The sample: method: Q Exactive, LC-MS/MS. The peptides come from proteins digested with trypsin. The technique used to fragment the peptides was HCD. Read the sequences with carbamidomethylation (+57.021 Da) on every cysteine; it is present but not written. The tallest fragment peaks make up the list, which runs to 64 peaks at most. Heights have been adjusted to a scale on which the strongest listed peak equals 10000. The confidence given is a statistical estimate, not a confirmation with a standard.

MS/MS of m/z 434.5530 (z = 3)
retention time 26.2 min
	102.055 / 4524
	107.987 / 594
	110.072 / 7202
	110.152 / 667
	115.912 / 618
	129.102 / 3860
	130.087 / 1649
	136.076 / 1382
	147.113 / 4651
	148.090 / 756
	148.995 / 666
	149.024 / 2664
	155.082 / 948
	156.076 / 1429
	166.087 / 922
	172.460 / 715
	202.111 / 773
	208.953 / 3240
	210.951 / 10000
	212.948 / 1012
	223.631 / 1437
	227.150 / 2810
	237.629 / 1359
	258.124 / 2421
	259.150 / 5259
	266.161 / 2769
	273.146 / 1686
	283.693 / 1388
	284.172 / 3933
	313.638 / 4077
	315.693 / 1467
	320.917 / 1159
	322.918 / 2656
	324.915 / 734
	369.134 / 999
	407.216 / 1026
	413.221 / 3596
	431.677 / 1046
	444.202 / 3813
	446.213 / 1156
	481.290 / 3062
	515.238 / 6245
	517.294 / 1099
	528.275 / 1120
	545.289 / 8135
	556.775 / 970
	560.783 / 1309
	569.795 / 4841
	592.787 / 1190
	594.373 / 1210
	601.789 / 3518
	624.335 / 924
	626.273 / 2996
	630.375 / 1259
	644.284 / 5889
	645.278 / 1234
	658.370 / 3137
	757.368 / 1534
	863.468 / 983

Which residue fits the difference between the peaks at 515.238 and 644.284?
A residue mass of 129.043, that of glutamate (E), matches the observed gap of 129.046.

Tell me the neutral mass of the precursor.
That works out to 1300.637 Da: (m/z − 1.00728) × 3.

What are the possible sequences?
VM(ox)RAALEACHK 0.99

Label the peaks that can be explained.
545.289: b5, 110.072: Imm-H, 515.238: y4, 644.284: y5, 569.795: y10-CH4SO++, 147.113: y1, 102.055: Imm-E, 313.638: y5-H2O++, 284.172: y2, 129.102: y1-H2O, 444.202: y3, 413.221: precursor-CH4SO+++, 601.789: y10++, 658.370: b6, 481.290: b5-CH4SO, 626.273: y5-H2O, 266.161: y2-H2O, 258.124: y4++, 273.146: b5++, 130.087: y1-NH3, 757.368: y6, 237.629: b4++, 630.375: a6, 594.373: b6-CH4SO, 592.787: y10-H2O++, 528.275: y9++, 517.294: a5, 369.134: ACH internal, 202.111: b3++

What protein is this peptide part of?
Alcohol dehydrogenase class-3 (ADH5, P11766), residues 274 to 284.

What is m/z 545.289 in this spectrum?
m/z 545.289 is identified as b5, representing the first 5 residues (VMRAA), charge 1+.

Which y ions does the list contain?
y1, y2, y3, y4, y5, y6, y9 and y10.